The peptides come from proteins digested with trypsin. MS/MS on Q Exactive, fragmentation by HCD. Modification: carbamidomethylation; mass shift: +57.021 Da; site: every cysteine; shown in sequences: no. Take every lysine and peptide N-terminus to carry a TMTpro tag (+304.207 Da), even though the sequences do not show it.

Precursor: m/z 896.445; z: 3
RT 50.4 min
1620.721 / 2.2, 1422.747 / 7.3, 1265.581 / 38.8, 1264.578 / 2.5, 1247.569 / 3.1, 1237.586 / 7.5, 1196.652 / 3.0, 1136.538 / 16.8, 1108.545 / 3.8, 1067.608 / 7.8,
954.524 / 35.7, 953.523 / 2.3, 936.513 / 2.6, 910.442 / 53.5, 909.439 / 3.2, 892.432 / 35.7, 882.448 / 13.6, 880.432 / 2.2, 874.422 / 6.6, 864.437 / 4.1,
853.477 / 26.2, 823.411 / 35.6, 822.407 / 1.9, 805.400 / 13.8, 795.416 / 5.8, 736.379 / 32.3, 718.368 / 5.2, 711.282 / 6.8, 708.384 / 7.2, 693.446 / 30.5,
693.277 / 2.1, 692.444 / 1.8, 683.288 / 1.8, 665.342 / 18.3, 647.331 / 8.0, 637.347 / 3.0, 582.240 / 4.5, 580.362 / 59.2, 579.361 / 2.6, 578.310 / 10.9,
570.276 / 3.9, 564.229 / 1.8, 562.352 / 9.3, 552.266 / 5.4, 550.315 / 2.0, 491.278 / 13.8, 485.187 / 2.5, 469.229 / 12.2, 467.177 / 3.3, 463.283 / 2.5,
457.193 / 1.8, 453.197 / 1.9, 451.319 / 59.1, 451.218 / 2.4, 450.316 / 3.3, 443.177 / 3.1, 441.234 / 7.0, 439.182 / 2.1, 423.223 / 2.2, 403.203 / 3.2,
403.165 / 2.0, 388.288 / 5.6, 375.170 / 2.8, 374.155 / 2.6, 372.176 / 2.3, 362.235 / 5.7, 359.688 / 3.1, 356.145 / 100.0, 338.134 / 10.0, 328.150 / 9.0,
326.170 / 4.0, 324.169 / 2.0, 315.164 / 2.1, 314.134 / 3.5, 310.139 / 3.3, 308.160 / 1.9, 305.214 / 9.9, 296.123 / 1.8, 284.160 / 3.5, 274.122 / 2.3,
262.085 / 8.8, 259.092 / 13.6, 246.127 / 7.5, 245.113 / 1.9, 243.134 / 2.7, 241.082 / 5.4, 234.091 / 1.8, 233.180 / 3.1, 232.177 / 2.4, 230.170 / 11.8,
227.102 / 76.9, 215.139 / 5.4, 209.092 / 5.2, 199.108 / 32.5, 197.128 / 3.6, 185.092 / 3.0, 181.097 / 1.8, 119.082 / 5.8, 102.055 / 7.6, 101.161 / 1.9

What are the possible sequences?
GESSASSPEEPEEITCLEK
Est. probability: 99%
Other candidates: none in contention

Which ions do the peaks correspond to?
356.145 internal-PEE, 227.102 internal-PE, 580.362 y(2), 451.319 y(1), 910.442 b(7), 1265.581 b(10), 892.432 b(7)-H2O, 954.524 y(5), 823.411 b(6), 199.108 internal-PE-CO, 736.379 b(5), 693.446 y(3), 853.477 y(4), 665.342 b(4), 1136.538 b(9), 491.278 b(2), 805.400 b(6)-H2O, 882.448 a(7), 259.092 internal-EE, 469.229 internal-PEEI, 578.310 b(3), 338.134 internal-PEE-H2O, 305.214 cleaved tag, 562.352 y(2)-H2O, 262.085 internal-TC, 647.331 b(4)-H2O, 1067.608 y(6), 102.055 imm E, 246.127 internal-CL-CO, 1237.586 a(10), 1422.747 y(9), 708.384 a(5), 711.282 internal-PEEPEE, 795.416 a(6), 362.235 b(1), 215.139 internal-IT, 241.082 internal-EE-H2O, 718.368 b(5)-H2O, 209.092 internal-PE-H2O, 582.240 internal-PEEPE, 570.276 internal-PEEIT, 1108.545 a(9), 197.128 internal-IT-H2O, 314.134 internal-SPE, 1247.569 b(10)-H2O, 443.177 internal-SPEE, 637.347 a(4), 1196.652 y(7), 185.092 internal-SP, 375.170 internal-ITC, 243.134 internal-EI, 936.513 y(5)-H2O, 485.187 internal-EEPE, 463.283 a(2), 274.122 internal-CL, 372.176 internal-EEI, 1620.721 b(13), 880.432 y(12)-H2O++, 403.165 internal-CLE, 550.315 a(3), 453.197 internal-PEEP, 234.091 internal-TC-CO, 296.123 internal-SPE-H2O

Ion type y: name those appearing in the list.
y1, y2, y3, y4, y5, y6, y7 and y9.

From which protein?
A-kinase anchor protein 12 (AKAP12, Q02952), residues 563 to 581.